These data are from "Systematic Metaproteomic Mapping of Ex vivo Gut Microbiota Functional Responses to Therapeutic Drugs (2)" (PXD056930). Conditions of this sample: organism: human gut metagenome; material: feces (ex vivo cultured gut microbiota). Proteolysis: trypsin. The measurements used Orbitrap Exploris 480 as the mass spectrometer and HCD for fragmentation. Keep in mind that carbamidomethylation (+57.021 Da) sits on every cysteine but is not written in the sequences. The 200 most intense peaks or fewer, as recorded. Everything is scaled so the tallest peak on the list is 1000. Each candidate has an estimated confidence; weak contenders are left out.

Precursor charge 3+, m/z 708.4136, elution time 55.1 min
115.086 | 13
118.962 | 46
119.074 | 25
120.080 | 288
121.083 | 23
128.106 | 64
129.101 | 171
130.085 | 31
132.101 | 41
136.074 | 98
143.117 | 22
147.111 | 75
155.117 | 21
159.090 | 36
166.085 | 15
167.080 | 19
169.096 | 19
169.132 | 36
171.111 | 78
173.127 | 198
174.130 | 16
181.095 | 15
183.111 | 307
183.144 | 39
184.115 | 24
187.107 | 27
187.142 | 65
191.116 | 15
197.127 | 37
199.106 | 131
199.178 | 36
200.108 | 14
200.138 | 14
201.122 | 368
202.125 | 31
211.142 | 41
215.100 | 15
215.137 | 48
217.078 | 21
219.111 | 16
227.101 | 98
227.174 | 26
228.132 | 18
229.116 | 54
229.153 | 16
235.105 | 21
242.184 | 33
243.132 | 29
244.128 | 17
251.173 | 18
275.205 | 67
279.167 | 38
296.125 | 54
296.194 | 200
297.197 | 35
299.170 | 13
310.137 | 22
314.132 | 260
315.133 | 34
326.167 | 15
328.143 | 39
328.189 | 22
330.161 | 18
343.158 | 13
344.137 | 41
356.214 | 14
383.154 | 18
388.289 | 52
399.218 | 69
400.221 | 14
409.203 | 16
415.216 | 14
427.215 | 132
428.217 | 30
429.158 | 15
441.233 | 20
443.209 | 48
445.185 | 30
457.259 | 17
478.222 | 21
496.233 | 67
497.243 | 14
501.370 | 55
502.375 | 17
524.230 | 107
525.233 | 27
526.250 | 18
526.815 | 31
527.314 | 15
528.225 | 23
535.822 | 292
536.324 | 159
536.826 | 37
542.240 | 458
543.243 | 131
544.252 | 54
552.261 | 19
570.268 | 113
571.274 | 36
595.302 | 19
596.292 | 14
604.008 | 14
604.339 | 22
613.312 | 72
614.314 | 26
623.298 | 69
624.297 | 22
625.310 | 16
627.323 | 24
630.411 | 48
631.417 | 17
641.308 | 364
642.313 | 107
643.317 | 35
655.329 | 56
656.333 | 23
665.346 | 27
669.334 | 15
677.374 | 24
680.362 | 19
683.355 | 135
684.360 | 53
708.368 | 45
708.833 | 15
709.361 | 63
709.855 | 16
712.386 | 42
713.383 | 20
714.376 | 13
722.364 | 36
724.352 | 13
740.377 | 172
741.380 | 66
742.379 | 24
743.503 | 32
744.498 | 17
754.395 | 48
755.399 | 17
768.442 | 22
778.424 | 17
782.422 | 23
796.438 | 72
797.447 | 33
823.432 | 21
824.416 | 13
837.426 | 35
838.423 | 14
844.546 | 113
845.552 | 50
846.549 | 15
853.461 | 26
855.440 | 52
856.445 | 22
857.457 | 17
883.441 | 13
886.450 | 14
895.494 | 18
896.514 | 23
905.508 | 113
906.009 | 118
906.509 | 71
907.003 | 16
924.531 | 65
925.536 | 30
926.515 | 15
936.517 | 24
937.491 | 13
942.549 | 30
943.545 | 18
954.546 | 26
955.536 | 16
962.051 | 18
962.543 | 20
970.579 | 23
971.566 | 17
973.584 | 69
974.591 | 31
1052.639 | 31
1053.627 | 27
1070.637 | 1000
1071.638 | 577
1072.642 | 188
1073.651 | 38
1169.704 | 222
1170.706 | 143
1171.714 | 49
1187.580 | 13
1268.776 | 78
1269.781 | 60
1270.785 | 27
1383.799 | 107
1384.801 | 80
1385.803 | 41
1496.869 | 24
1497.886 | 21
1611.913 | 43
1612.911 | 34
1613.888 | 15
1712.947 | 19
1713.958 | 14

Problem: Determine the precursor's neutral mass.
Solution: 2122.219 Da, i.e. (m/z − 1.00728) × 3.

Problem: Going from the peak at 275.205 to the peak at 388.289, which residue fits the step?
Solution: Spacing 113.084 -> leucine or isoleucine (L/I), residue mass 113.084.

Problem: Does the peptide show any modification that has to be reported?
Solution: No.

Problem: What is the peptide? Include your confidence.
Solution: VTIPTDLDVVPETLEILKK
Assignment confidence: 99%

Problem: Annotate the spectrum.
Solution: 147.111: y1 | 275.205: y2 | 388.289: y3 | 501.370: y4 | 630.411: y5 | 743.503: y6 | 844.546: y7 | 973.584: y8 | 1070.637: y9 | 535.822: y9^2 | 1169.704: y10 | 1268.776: y11 | 1383.799: y12 | 1496.869: y13 | 1611.913: y14 | 1712.947: y15 | 905.508: y16^2 | 604.008: y16^3 | 962.051: y17^2 | 201.122: b2 | 627.323: b6 | 855.440: b8 | 129.101: y1-H2O | 130.085: y1-NH3 | 526.815: y9-H2O^2 | 183.111: b2-H2O | 296.194: b3-H2O | 837.426: b8-H2O | 173.127: a2 | 169.132: int(VP-CO) | 171.111: int(PT-CO) | 181.095: int(PT-H2O) | 187.107: int(DV-CO) | 187.142: int(TI-CO) | 197.127: int(VP) | 199.106: int(PT) | 199.178: int(IL-CO) | 211.142: int(IP) | 215.100: int(DV) | 215.137: int(TI) | 217.078: int(TD) | 227.101: int(PE) | 227.174: int(IL) | 229.116: int(DL) | 242.184: int(LK) | 243.132: int(LE) | 314.132: int(PTD) | 326.167: int(VPE) | 330.161: int(TDL) | 356.214: int(LEI) | 427.215: int(IPTD) | 441.233: int(PETL) | 443.209: int(DLDV) | 457.259: int(TLEI) | 542.240: int(PTDLD) | 570.268: int(PETLE) | 641.308: int(PTDLDV) | 683.355: int(PETLEI) | 174.130: a2 M+1 | 184.115: b2-H2O M+1 | 200.108: int(PT) M+1 | 202.125: b2 M+1 | 297.197: b3-H2O M+1 | 315.133: int(PTD) M+1 | 428.217: int(IPTD) M+1 | 502.375: y4 M+1 | 527.314: y9-H2O^2 M+1 | 536.324: y9^2 M+1 | 536.826: y9^2 M+2 | 543.243: int(PTDLD) M+1 | 571.274: int(PETLE) M+1 | 604.339: y16^3 M+1 | 631.417: y5 M+1 | 642.313: int(PTDLDV) M+1 | 643.317: int(PTDLDV) M+2 | 684.360: int(PETLEI) M+1 | 838.423: b8-H2O M+1 | 845.552: y7 M+1 | 846.549: y7 M+2 | 856.445: b8 M+1 | 906.009: y16^2 M+1 | 906.509: y16^2 M+2 | 907.003: y16^2 M+3 | 974.591: y8 M+1 | 1071.638: y9 M+1 | 1072.642: y9 M+2 | 1073.651: y9 M+3 | 1170.706: y10 M+1 | 1171.714: y10 M+2 | 1269.781: y11 M+1 | 1270.785: y11 M+2 | 1384.801: y12 M+1 | 1385.803: y12 M+2 | 1612.911: y14 M+1 | 1713.958: y15 M+1